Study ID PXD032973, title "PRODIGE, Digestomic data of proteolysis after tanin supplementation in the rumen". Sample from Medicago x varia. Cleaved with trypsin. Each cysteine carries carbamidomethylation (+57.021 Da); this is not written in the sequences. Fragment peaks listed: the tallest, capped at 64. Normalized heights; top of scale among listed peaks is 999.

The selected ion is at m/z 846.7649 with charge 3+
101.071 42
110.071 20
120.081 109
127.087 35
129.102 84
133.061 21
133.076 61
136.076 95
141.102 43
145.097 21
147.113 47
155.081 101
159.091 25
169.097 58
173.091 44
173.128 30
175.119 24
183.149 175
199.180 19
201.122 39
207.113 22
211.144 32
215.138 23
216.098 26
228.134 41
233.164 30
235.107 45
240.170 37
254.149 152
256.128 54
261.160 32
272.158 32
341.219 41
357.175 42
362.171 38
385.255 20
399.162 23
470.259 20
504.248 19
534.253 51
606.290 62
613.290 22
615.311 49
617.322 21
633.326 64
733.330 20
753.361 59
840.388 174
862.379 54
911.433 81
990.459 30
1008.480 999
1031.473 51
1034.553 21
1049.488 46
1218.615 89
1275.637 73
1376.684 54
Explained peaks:
y1	147.113
y5	606.290
y6	753.361
y7	840.388
y8	911.433
y9	1008.480
y11	1218.615
y12	1275.637
y13	1376.684
b2	173.091
b3	272.158
b5	534.253
b6	633.326
b10	1049.488
y1-18	129.102
y9-18	990.459
b2-18	155.081
b3-18	254.149
b6-18	615.311
b10-18	1031.473
a2	145.097
internal-PA-28	141.102
internal-PA	169.097
internal-TV-28	173.128
internal-PI-28	183.149
internal-TV	201.122
internal-SF-28	207.113
internal-PI	211.144
internal-LT	215.138
internal-SQ	216.098
internal-SF	235.107
internal-TGP	256.128
internal-VFD	362.171
immonium Q	101.071
immonium F	120.081
Best candidate: ATVFDVSQNSLTGPIPASFGCLEK - highly likely, 90%
Mods: only the fixed ones | Chemical formula: C112H176N28O37S | Calculated mass: 2537.2472 Da | Mass error: +10.1 ppm | Order not fixed by the main ion series: A1-T2, F4-D5, S7-S10, P14-I15, G20-E23